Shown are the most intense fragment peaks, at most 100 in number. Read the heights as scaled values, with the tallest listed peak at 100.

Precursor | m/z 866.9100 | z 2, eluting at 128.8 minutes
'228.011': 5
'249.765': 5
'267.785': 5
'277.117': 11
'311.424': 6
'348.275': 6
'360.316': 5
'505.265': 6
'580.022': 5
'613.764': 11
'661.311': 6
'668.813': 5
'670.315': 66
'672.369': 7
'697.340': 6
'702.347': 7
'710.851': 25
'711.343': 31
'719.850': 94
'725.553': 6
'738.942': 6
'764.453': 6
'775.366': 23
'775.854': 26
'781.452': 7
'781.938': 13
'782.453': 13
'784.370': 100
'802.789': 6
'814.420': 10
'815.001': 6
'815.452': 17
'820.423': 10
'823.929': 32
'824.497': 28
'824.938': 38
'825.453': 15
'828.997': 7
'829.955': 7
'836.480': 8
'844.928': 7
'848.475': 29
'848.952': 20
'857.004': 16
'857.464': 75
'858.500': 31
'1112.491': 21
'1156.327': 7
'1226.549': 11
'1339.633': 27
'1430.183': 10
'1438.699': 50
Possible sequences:
1. ARENPSEEAQNLVEF (strong, 90%)
Modified residues: none; Formula: C73H113N21O28; Monoisotopic mass: 1731.8064 Da; Share of listed intensity explained: 51%; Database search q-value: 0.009; Residues whose order the peaks leave open: A1-E7, A9-Q10, E14-F15
Peak assignments:
- 820.423: y7
- 784.370: b7
- 1112.491: b10
- 1226.549: b11
- 613.764: b11^2
- 1339.633: b12
- 670.315: b12^2
- 1438.699: b13
- 719.850: b13^2
- 277.117: y2-18
- 661.311: b12-18^2
- 710.851: b13-18^2
- 711.343: b13-17^2
- 775.366: b14-18^2
- 775.854: b14-17^2

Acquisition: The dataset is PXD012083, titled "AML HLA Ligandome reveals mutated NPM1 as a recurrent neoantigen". The biological source of the sample is Homo sapiens. Sample conditions: material: peripheral blood mononuclear cells; clinical group: acute myeloid leukemia; extract: HLA-bound peptides (immunoprecipitation). Take into account that no protease digestion was applied to these peptides. Ion dissociation was performed by CID.